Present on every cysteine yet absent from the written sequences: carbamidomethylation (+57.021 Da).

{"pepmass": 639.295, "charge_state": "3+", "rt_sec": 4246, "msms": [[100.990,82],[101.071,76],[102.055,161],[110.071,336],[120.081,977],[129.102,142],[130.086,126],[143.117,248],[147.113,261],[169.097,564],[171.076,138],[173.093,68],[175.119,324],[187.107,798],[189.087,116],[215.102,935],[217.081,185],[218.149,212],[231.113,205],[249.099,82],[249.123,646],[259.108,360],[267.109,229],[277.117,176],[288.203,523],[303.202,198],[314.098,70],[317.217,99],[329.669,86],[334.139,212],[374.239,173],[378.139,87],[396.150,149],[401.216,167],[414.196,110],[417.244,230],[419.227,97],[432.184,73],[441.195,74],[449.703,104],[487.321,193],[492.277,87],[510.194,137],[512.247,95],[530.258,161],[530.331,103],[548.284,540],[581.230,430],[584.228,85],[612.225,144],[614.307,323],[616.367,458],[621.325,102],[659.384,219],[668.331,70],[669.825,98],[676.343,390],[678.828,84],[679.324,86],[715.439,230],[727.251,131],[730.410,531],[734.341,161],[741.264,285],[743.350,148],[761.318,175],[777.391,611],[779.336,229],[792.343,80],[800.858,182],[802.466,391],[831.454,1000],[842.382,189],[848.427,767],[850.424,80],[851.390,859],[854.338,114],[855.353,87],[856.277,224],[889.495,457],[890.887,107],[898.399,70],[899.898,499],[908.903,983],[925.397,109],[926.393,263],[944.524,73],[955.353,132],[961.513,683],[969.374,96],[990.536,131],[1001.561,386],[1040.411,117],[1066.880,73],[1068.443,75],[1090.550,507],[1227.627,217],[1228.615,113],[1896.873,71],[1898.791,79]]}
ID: VDTDEEHELATQMEIR
Confidence: 0.99
Lower-ranked matches: none close
Modifications: none | Elemental formula: C78H126N22O32S | Calculated mass: 1914.8629 Da | Cleavages seen: 15 of 15 | Observed mass: 1914.863 Da | Residues whose order the peaks leave open: none
What each peak is: immonium Q = 101.07; immonium E = 102.06; immonium H = 110.07; AT internal = 173.09; y1 = 175.12; a2 = 187.11; DT-CO internal = 189.09; b2 = 215.10; DT internal = 217.08; EH-H2O internal = 249.10; EH internal = 267.11; y2 = 288.20; y5-H2O++ = 329.67; EEH-H2O internal = 378.14; EEH internal = 396.15; y3 = 417.24; y4 = 548.28; y10++ = 614.31; y11-H2O++ = 669.83; y5 = 676.34; y11++ = 678.83; y11++ M+1 = 679.32; y12-H2O++ = 734.34; y12++ = 743.35; y6 = 777.39; y13-NH3++ = 792.34; y13++ = 800.86; y14-H2O++ = 842.38; y7 = 848.43; y14++ = 851.39; y15-H2O++ = 899.90; y15++ = 908.90; b8 = 955.35; y8 = 961.51; b9 = 1068.44; y9 = 1090.55
Probable co-eluting peptide: AGEDHAPTFTSSVEIAGVK (3+, m/z 639.32): y1 = 147.11; y3 = 303.20; y4 = 374.24; y5 = 487.32; b5 = 510.19; b6 = 581.23; y6 = 616.37; y8 = 802.47; y9 = 889.50; b9 = 926.39

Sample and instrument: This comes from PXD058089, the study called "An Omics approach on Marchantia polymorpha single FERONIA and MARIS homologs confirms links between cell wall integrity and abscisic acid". Species of origin: Marchantia polymorpha. Recorded for this sample: run type: fraction series; material: thallus with rhizoids; pooled conditions: Tak-1, Tak-2, Mpfer-1, Mpmri-1; extract: strong cation exchange fractionation; fraction: SCX fraction 6. Proteins were cut into peptides with trypsin. Acquired on Q Exactive Plus with HCD.